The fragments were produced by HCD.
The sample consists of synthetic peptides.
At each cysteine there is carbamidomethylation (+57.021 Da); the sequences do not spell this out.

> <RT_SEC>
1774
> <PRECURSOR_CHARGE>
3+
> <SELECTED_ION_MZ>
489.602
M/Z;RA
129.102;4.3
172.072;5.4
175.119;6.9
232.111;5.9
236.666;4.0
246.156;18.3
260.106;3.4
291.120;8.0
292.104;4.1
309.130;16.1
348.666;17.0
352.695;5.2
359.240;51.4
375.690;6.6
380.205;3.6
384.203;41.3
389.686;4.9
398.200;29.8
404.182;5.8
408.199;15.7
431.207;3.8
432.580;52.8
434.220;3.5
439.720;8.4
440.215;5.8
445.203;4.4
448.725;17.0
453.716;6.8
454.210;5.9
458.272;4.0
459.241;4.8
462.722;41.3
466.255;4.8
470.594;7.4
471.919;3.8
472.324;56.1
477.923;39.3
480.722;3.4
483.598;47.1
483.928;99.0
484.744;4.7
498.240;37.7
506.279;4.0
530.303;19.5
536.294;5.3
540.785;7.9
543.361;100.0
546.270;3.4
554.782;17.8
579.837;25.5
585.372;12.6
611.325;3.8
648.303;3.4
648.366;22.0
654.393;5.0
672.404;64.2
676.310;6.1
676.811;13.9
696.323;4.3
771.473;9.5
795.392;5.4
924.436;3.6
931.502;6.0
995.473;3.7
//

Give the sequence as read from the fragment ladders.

Precursor neutral mass is 1465.784 Da (m/z 489.602, charge state 3+).

The y-ion series, read from the C-terminus, with a start of 19.018 (water plus a proton):
y1 175.119: +156.101 = R
y2 246.156: +71.037 = A
y3 359.240: +113.084 = L/I
y4 472.324: +113.084 = L/I
y5 543.361: +71.037 = A
y6 672.404: +129.043 = E
y7 771.473: +99.069 = V
y8 931.502: +160.029 = C(+57.02)
Gap from the last y ion to MH+: 535.29 = a stretch of undetermined residues

b series, read from the N-terminus, beginning at a proton (1.007):
b2 172.072: +171.065 = possibly G + N (order not shown)
b3 309.130: +137.058 = H
b4 408.199: +99.069 = V
b5 536.294: +128.095 = K
b6 696.323: +160.029 = C(+57.02)
b7 795.392: +99.069 = V
b8 924.436: +129.044 = E
b9 995.473: +71.037 = A

These singly charged ions give only part of the sequence: [171.065]HVKCVEALLAR. Leu and Ile weigh the same, so both are written L.

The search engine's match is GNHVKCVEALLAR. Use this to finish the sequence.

171.065 = GN (calculated 171.064)
Total: 1465.782 Da calculated, 1465.784 Da from the precursor.

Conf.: 99%
Fragment assignments: b2 at 172.07, y1 at 175.12, internal CV-CO at 232.11, y4²⁺ at 236.67, y2 at 246.16, internal CV at 260.11, b3-H2O at 291.12, b3-NH3 at 292.10, b3 at 309.13, b6²⁺ at 348.67, y3 at 359.24, a4 at 380.21, b7-NH3²⁺ at 389.69, b7²⁺ at 398.20, b4 at 408.20, y11³⁺ at 432.58, b8-H2O²⁺ at 453.72, b8-NH3²⁺ at 454.21, b8²⁺ at 462.72, y8²⁺ at 466.26, y12³⁺ at 470.59, y4 at 472.32, precursor-H2O³⁺ at 483.60, precursor-NH3³⁺ at 483.93, b9²⁺ at 498.24, y9²⁺ at 530.30, b5 at 536.29, y5 at 543.36, b10-NH3²⁺ at 546.27, b10²⁺ at 554.78, y10²⁺ at 579.84, b11²⁺ at 611.33, y11²⁺ at 648.37, y6-H2O at 654.39, y6 at 672.40, b6 at 696.32, y7 at 771.47, b7 at 795.39, b8 at 924.44, y8 at 931.50, b9 at 995.47